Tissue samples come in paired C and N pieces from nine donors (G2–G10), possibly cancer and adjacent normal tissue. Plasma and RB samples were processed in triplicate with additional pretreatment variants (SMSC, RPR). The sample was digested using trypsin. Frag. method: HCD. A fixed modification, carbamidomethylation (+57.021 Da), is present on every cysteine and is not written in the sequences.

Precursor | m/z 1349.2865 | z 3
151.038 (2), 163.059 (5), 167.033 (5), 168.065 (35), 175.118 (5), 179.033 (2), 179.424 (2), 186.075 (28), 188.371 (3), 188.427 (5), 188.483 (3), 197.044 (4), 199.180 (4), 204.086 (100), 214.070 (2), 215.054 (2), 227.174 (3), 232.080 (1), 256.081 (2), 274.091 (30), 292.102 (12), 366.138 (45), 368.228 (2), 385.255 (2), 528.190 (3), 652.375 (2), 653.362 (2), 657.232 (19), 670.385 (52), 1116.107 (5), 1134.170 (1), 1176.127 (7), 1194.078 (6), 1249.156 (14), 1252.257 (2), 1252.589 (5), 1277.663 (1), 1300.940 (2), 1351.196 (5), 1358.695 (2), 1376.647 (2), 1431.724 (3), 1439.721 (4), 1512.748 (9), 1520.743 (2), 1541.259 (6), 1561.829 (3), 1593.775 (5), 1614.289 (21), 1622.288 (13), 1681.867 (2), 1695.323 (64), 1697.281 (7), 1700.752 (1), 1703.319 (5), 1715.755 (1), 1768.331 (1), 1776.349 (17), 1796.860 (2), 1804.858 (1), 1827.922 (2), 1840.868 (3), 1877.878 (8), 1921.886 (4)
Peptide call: IIVPLNNREN[+1897.6821]ISDPTSPLR (90%)
Modifications: an N-glycan of composition HexNAc4Hex4Fuc1NeuAc1 on N10 | Calculated mass: 4044.8520 Da | Error: -3.5 ppm | Matched intensity: 60% | Cleavages seen: 4 of 18 | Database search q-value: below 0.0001 | Stretches of unproven order: V3-D13, P14-S16, P17-L18
What each peak is: 168.065 HexNAc-2H2O | 175.118 y1 | 186.075 HexNAc-H2O | 199.180 a2 | 204.086 HexNAc | 227.174 b2 | 274.091 NeuAc-H2O | 292.102 NeuAc | 366.138 HexHexNAc | 368.228 y3-NH3 | 385.255 y3 | 528.190 Hex2HexNAc | 652.375 y6-H2O | 653.362 y6-NH3 | 657.232 HexHexNAcNeuAc | 670.385 y6 | 1176.127 Y1 2+ | 1249.156 Y1+Fuc 2+ | 1277.663 Y2 2+ | 1358.695 Y3 2+ | 1439.721 Y4 2+ | 1520.743 Y5 2+